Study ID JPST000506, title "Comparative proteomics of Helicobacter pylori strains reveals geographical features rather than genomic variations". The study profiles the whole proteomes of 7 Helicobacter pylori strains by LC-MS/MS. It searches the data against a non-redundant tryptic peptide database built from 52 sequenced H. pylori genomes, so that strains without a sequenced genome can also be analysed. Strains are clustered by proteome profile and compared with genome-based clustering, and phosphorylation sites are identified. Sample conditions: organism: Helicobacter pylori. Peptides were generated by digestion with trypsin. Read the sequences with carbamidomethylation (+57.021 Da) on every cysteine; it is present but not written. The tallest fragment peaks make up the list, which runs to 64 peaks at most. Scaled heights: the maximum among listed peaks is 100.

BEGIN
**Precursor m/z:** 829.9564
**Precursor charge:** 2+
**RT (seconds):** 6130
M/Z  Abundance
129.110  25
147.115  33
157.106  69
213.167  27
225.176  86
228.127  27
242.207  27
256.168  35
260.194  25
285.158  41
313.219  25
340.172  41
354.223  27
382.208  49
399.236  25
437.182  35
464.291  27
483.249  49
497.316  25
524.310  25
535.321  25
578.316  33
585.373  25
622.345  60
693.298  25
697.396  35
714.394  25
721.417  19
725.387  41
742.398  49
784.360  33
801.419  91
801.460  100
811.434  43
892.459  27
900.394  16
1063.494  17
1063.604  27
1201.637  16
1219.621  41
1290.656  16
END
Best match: GVVIAGVGNGNVSAGFLK
Conf.: 0.99
PTMs: none
Precursor mass error: -10.2 ppm
Backbone bonds with an ion: 12 of 17
Protein: Probable L-asparaginase (ansA, O25424)
Position in protein: 245-262
Stretches of unproven order: V7-N9, G10-N11, G15-F16
Peak annotations: 147.115 y1; 256.168 b3; 260.194 y2; 285.158 int. AGVG; 464.291 y4; 497.316 b6; 535.321 y5; 622.345 y6; 721.417 y7; 801.460 y17++; 892.459 y9; 1201.637 y13-H2O; 1219.621 y13; 1290.656 y14